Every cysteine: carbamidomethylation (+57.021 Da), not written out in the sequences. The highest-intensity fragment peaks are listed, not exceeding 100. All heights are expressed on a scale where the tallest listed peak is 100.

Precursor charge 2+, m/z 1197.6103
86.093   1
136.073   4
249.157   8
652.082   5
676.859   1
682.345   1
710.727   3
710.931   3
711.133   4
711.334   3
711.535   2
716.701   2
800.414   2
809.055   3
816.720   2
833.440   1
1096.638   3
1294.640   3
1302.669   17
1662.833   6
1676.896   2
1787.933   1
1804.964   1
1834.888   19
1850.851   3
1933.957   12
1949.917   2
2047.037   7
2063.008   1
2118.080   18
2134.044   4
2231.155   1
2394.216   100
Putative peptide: YLALVGDPVTNEPIGTTEQNLK and a sodium ion in place of a proton (+21.982 Da), position not fixed by the fragments (low, 40%); or something unlisted (low, 60%)
Precursor neutral mass: 2393.206 Da
Peak assignments: 2394.216: precursor | 1834.888: y(17) | 2118.080: y(20) | 1933.957: y(18) | 2047.037: y(19) | 1662.833: b(16) | 1294.640: b(12) | 833.440: y(7) | 2231.155: y(21)

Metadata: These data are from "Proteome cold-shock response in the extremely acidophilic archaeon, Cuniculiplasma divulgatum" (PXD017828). Derived from Cuniculiplasma divulgatum. Experimental condition: strain: S5 (JCM 30642T); material: cells; medium: modified DSMZ medium 88. Protein digestion was performed with trypsin.